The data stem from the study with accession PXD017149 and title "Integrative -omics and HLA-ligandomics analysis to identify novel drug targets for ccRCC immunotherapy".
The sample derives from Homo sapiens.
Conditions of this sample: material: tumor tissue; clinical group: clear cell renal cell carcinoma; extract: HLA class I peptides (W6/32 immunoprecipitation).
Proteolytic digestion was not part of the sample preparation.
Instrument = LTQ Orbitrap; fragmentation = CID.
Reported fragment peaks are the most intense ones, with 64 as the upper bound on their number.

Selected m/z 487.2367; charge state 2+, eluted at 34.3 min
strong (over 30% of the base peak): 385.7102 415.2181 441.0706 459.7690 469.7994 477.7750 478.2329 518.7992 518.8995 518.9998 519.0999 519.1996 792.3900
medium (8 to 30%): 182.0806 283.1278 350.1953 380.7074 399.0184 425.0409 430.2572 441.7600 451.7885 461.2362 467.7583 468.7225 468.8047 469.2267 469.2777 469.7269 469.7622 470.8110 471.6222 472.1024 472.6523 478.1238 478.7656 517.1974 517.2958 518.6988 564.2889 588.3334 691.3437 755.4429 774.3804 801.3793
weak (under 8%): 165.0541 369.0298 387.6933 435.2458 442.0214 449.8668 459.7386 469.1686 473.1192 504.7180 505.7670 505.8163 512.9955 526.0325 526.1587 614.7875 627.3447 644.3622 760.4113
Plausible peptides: {"TAKSVTCTY": 0.99}
Formula: C41H68N10O15S; Precursor error: +0.2 ppm; Explained intensity: 22%; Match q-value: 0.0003; Observed mass: 972.459 Da; Order not fixed by the main ion series: T1-A2, K3-T6
Interpreted peaks: precursor-H2O++ = 478.2329 | b8 = 792.3900 | y7 = 801.3793 | y1 = 182.0806 | b7 = 691.3437 | y2 = 283.1278 | b6 = 588.3334 | b5-H2O = 469.2777 | b8-H2O = 774.3804 | y4-H2O = 469.1686 | b8-H2O++ = 387.6933